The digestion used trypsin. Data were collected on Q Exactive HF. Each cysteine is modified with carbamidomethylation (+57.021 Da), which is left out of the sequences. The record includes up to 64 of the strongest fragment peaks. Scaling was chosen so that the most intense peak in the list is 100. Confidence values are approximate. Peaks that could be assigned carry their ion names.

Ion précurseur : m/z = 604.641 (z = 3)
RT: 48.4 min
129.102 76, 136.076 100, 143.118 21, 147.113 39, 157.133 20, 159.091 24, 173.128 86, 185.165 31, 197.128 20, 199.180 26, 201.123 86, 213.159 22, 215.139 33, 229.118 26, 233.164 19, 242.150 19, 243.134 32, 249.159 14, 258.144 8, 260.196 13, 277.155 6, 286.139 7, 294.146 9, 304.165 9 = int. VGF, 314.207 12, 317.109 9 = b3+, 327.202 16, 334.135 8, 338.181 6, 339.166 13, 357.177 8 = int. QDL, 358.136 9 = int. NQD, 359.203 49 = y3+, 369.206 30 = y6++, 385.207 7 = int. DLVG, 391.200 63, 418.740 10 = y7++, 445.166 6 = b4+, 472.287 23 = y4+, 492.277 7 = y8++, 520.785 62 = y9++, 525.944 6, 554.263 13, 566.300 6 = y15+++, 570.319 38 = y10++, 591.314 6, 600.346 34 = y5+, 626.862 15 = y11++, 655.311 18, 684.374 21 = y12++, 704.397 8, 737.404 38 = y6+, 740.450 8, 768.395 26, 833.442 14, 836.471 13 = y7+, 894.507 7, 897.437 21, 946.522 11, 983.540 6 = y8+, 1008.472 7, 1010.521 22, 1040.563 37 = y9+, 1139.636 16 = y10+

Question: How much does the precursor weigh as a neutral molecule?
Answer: From (m/z − 1.00728) × 3 we get 1810.901 Da.

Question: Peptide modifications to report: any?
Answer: Modifications to report: none.

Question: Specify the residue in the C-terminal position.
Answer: That is arginine (R).

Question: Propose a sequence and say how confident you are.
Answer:
* DSNQDLVGFVHQIPSR (0.99)